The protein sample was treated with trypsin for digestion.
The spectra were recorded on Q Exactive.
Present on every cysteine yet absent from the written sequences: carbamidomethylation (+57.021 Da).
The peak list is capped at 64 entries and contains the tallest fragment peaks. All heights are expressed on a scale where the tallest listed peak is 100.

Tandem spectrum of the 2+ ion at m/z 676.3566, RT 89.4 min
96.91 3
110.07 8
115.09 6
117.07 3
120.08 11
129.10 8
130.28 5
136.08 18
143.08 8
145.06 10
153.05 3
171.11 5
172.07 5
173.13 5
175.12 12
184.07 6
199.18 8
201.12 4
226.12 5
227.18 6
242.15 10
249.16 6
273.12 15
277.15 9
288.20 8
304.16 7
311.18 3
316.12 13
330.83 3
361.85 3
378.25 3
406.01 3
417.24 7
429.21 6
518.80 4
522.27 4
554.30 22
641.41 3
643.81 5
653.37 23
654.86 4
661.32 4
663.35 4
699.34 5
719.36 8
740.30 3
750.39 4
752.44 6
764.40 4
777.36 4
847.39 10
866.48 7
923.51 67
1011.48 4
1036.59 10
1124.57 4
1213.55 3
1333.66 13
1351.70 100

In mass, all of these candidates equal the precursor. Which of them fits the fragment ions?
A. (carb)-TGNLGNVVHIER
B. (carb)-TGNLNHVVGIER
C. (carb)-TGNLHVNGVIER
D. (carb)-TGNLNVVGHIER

A, sequence (carb)-TGNLGNVVHIER.

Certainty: 90%
Fragment matches: {"imm H": 110.07, "a1": 117.07, "b1": 145.06, "y1": 175.12, "b2-H2O": 184.07, "y2": 304.16, "b3": 316.12, "y3": 417.24, "b4": 429.21, "y9²⁺": 518.80, "y4": 554.30, "y5": 653.37, "b7": 699.34, "y6": 752.44, "y7": 866.48, "y8": 923.51, "y9": 1036.59, "precursor": 1351.70}